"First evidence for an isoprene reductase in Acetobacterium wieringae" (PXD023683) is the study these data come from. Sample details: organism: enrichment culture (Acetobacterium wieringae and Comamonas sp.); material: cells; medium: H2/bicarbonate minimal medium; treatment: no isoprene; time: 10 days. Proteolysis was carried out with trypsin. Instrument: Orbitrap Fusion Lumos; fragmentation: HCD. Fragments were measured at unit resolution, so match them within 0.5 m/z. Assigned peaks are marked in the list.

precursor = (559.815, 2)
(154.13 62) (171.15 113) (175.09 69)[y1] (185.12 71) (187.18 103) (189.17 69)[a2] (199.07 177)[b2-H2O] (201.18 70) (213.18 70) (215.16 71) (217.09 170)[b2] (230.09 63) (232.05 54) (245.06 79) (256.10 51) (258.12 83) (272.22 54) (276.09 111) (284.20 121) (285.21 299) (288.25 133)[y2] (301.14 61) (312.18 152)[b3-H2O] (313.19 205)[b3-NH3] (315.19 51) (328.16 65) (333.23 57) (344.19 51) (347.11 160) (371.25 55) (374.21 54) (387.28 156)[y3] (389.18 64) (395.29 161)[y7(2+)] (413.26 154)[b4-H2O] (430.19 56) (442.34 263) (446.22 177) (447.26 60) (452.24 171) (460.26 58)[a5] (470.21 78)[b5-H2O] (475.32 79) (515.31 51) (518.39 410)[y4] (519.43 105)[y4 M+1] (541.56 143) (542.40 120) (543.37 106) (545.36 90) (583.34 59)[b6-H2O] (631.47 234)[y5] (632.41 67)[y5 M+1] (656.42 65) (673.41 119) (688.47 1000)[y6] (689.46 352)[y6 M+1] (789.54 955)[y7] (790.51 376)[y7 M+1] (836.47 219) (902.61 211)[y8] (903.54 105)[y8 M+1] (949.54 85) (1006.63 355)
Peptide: ESLTGLMVIR - 99%
PTMs: none
Calculated mass: 1117.6165 Da
Matched intensity: 56%
Backbone bonds with an ion: 8 of 9
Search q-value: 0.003
Neutral mass: 1117.615 Da
Order not fixed by the main ion series: E1-S2